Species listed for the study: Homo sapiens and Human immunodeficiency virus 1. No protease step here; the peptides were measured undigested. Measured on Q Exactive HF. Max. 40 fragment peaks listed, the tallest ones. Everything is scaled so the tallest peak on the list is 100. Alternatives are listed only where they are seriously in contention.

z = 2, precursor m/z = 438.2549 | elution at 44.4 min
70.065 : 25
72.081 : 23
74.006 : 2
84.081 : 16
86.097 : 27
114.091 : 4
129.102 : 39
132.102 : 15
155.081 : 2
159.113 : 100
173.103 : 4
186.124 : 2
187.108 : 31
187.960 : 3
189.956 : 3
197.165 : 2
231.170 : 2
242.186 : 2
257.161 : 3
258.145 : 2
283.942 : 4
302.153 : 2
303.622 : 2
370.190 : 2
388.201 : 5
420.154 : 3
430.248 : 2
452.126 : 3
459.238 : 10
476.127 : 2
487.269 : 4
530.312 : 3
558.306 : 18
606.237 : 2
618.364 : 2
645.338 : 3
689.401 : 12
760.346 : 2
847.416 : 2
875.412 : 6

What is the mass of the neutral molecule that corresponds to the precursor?
874.495 Da, where the mass equals 2 times (m/z − 1.00728).

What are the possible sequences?
* SVAGKMAVL [98%]

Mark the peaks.
imm V at 72.08 | imm K-NH3 at 84.08 | imm L/I at 86.10 | y1-H2O at 114.09 | y1 at 132.10 | a2 at 159.11 | internal GK at 186.12 | b2 at 187.11 | y2 at 231.17 | internal AGK at 257.16 | b3 at 258.15 | internal MAV at 302.15 | internal AGKM at 388.20 | internal KMAV at 430.25 | y6 at 618.36 | b7 at 645.34 | y7 at 689.40

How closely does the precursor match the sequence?
Calculation gives m/z 438.2546, hence an error of +0.7 ppm.

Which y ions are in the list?
y1, y2, y6 and y7.

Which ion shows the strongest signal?
The peak at m/z 159.113 comes from a2, that is, the first 2 residues (SV), charge 1+, minus CO.